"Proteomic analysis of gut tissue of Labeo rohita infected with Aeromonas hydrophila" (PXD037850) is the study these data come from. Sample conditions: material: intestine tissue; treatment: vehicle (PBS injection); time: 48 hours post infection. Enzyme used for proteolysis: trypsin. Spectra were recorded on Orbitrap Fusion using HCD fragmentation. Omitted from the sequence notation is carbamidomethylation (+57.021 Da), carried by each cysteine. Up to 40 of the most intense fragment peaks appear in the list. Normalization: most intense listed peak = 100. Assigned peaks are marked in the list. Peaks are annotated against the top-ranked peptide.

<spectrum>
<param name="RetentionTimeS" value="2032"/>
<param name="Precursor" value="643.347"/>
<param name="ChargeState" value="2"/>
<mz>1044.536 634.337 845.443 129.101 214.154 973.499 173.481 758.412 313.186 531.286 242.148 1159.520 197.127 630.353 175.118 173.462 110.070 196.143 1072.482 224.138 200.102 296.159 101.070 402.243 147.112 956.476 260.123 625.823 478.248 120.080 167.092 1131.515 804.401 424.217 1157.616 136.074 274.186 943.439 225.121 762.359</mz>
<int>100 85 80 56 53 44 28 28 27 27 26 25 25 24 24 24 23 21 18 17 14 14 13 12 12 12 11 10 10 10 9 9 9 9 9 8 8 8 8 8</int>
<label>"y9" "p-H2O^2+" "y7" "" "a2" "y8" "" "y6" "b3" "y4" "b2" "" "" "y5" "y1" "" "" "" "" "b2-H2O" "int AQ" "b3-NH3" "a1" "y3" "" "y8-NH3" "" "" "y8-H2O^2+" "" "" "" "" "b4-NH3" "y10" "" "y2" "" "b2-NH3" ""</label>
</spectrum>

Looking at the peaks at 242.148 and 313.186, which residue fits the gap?
The gap comes to 71.038. The residue that fits is alanine (A), residue mass 71.037.

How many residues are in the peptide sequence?
Number of residues: 11.

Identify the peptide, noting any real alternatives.
1) QLAQSQVEQVR 99%

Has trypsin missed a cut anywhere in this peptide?
None.